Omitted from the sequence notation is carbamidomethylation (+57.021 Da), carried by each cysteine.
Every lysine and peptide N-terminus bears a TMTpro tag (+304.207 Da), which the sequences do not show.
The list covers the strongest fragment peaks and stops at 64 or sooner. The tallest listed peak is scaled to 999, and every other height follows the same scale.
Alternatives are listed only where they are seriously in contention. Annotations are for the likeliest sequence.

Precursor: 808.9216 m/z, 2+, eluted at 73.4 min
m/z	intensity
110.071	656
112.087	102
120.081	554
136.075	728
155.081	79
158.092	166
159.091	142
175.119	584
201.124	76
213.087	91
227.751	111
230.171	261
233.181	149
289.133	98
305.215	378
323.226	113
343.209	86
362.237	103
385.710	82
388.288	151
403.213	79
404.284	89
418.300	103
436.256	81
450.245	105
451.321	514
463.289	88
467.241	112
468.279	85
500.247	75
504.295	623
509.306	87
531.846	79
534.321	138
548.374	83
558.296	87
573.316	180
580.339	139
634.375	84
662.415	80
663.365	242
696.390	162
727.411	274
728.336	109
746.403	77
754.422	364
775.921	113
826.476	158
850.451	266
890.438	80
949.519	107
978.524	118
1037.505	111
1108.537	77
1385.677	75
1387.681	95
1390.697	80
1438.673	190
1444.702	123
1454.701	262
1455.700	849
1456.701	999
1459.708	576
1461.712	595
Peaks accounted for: [(175.119, "y1"), (500.247, "y4"), (890.438, "y7"), (1037.505, "y8"), (1108.537, "y9"), (362.237, "b1"), (509.306, "b2"), (580.339, "b3"), (727.411, "b4"), (826.476, "b5"), (158.092, "y1-NH3"), (112.087, "R-NH3 immonium"), (120.081, "F immonium"), (136.075, "Y immonium"), (305.215, "whole tag")]
Putative peptide: GFAFVQYVN(-nh3)ER (tentative); or GFAFVQ(-nh3)YVNER (speculative)

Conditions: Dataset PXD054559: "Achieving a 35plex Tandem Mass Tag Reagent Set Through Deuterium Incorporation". Taxon: Homo sapiens. Recorded for this sample: material: cells. Protease: trypsin. Fragmentation was done with HCD.